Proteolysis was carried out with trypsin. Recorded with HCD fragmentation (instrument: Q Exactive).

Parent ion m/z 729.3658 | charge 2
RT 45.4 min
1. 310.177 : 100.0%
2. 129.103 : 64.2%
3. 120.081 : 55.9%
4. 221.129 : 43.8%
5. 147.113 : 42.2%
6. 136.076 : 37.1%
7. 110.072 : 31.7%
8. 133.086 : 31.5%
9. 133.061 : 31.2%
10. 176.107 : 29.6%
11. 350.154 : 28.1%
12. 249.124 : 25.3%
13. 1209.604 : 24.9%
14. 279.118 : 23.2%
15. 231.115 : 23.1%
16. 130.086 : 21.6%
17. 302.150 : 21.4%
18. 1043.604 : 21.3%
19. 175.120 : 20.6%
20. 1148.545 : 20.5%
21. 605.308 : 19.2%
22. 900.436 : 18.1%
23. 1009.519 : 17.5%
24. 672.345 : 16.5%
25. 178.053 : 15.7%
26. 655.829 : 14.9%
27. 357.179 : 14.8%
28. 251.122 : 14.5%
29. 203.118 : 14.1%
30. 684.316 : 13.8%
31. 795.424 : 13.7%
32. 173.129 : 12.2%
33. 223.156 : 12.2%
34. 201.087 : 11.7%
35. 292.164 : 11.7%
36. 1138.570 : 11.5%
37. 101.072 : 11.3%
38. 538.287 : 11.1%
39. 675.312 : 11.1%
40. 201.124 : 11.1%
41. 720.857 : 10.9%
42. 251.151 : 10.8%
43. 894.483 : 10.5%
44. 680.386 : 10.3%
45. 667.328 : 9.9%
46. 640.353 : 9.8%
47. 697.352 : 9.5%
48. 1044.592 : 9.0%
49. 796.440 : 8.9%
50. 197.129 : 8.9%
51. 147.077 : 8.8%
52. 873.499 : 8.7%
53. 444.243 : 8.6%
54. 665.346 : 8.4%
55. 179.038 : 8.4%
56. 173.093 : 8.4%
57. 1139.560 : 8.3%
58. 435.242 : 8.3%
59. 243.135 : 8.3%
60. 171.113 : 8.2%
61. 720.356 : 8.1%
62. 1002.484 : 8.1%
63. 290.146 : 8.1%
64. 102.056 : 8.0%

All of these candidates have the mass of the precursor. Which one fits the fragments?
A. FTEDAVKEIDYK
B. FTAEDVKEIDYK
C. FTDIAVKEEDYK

The answer is B.

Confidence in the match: 99%
Peaks accounted for:
  310.177 y_2
  129.103 y_1-H2O
  120.081 immonium F
  221.129 a_2
  147.113 y_1
  136.076 immonium Y
  249.124 b_2
  1209.604 y_10
  231.115 b_2-H2O
  130.086 y_1-NH3
  302.150 b_3-H2O
  1148.545 b_10
  605.308 y_10^2+
  1009.519 y_8
  655.829 y_11^2+
  795.424 y_6
  201.087 internal-AE
  292.164 a_3
  1138.570 y_9
  538.287 y_4
  720.857 parent-NH3^2+
  894.483 y_7
  667.328 y_5
  173.093 internal-TA
  243.135 internal-EI
  720.356 parent-H2O^2+
  102.056 immonium E